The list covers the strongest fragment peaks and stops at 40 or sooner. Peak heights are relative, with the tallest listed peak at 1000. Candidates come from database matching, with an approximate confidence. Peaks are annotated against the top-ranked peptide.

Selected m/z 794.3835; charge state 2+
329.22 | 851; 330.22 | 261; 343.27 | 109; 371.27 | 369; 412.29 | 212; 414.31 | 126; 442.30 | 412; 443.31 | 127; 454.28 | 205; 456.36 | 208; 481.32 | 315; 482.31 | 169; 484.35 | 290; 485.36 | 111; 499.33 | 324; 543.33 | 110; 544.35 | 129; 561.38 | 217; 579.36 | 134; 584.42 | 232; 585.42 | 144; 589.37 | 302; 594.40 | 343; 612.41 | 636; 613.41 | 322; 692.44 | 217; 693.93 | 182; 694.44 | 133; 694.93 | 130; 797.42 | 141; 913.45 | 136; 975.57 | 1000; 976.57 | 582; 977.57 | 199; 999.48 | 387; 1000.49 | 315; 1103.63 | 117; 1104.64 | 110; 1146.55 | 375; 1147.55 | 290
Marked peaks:
y4: 454.28
y7: 797.42
y9: 999.48
y10: 1146.55
b3: 329.22
b4: 442.30
b5: 589.37
a4: 414.31
a5: 561.38
b4 M+1: 443.31
y9 M+1: 1000.49
y10 M+1: 1147.55
Likeliest peptide: TNLLFSDDDILNAH 0.85
Modifications: none | Calculated mass: 1586.7577 Da | Explained intensity: 34% | Taxon: Saccharomyces cerevisiae | Order not shown by the fragments: T1-L3, S6-D7, D8-I10, L11-H14

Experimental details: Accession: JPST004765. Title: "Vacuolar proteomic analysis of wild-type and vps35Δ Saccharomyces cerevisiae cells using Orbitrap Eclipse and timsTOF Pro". Species sampled: Saccharomyces cerevisiae. Sample conditions: strain: BY4741; material: isolated vacuoles; genotype: wild type; time: stationary phase. The proteins were cleaved with trypsin. MS2 resolution: low (0.5 m/z tolerance).